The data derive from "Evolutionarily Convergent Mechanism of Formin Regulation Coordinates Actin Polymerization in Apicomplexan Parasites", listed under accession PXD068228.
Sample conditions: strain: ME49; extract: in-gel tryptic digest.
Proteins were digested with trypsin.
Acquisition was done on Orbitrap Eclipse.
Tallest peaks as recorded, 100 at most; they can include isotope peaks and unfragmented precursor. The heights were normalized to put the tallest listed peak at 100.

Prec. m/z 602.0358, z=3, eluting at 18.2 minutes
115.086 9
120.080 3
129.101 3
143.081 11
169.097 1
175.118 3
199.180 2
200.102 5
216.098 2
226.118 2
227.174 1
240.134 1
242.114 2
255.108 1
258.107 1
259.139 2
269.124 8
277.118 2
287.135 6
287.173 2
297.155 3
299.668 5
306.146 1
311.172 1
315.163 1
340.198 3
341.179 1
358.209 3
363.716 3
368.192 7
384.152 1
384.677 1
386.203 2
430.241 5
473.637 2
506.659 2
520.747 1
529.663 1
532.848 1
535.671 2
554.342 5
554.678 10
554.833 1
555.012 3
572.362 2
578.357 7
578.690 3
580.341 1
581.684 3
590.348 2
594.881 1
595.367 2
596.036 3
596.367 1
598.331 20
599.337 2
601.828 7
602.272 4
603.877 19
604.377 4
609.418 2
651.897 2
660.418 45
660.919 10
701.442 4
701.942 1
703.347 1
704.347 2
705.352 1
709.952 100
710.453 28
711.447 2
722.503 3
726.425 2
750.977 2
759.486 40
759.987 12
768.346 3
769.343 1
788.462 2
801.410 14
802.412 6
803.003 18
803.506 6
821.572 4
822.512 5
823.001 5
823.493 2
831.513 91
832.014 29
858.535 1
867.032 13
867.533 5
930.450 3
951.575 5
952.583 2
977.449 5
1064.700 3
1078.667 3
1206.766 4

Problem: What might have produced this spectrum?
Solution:
- AAGSVVLVRPKKPAPASR	almost certain, 99%

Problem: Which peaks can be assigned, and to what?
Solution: 115.086 (a2+), 143.081 (b2+), 169.097 (int. PA), 175.118 (y1+), 200.102 (b3+), 216.098 (int. AGS), 240.134 (int. APA), 259.139 (a4+), 269.124 (b4-H2O+), 287.135 (b4+), 299.668 (y6++), 358.209 (a5+), 363.716 (y7++), 368.192 (b5-H2O+), 386.203 (b5+), 430.241 (y4+), 535.671 (y15+++), 554.342 (y10++), 554.678 (y16+++), 555.012 (y16+++ 13C), 578.357 (y17+++), 578.690 (y17+++ 13C), 580.341 (b7-H2O+), 594.881 (b12-H2O++), 596.036 (parent-H2O+++), 596.367 (parent-H2O+++ 13C), 598.331 (y6+), 599.337 (y6+ 13C), 651.897 (y12-NH3++), 660.418 (y12++), 660.919 (y12++ 13C), 701.442 (y13-NH3++), 701.942 (y13-NH3++ 13C), 709.952 (y13++), 710.453 (y13++ 13C), 726.425 (y7+), 750.977 (y14-NH3++), 759.486 (y14++), 759.987 (y14++ 13C), 803.003 (y15++), 803.506 (y15++ 13C), 822.512 (y16-H2O++), 823.001 (y16-NH3++), 831.513 (y16++), 832.014 (y16++ 13C), 867.032 (y17++), 867.533 (y17++ 13C), 951.575 (y9+), 952.583 (y9+ 13C), 1078.667 (b11+), 1206.766 (b12+)